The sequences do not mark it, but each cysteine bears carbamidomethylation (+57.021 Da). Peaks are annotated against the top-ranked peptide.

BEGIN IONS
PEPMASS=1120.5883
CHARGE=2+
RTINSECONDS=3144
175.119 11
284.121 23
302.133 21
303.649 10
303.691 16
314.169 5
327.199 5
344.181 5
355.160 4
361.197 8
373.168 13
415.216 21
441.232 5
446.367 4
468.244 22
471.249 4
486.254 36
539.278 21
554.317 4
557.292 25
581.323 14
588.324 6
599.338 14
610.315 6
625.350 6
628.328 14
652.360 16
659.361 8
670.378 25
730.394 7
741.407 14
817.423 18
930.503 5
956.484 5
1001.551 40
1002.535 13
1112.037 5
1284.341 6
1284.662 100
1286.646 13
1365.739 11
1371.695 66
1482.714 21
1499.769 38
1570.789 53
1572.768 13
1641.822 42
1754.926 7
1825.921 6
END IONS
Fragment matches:
175.12  y1
284.12  b3-H2O
302.13  b3
314.17  internal EIA
327.20  internal ALAA
344.18  internal TEI
355.16  internal PADA
361.20  y2
415.22  b4
468.24  b5-H2O
486.25  b5
581.32  b6-H2O
588.32  y4
599.34  b6
652.36  b7-H2O
659.36  y5
670.38  b7
730.39  y6
741.41  b8
817.42  y7
930.50  y8
1001.55  y9
1284.66  y12
1371.70  y13
1482.71  y14-NH3
1499.77  y14
1570.79  y15
1641.82  y16
1754.93  y17
1825.92  y18
Candidate: ATEIALAAQSPADALSAANLWR, probability 99%
Mods: none | Elemental formula: C98H158N28O32 | Calculated mass: 2239.1597 Da | Matched intensity: 77% | Cleavages seen: 16 of 21 | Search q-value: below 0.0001 | Observed mass: 2239.162 Da

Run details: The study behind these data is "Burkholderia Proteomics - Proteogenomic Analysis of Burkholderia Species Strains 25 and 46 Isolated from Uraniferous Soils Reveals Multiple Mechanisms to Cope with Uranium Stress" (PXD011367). Material from Burkholderia sp. H5.7(2011) was analysed. Recorded for this sample: strain: SRS-46; genome: SAMN08567954; material: cells; treatment: uranyl nitrate; dose: 1000 µM uranium; time: 1 day; medium: 4 M medium with 0.04% yeast extract. Protease used: trypsin. The mass spectrometer was Q Exactive.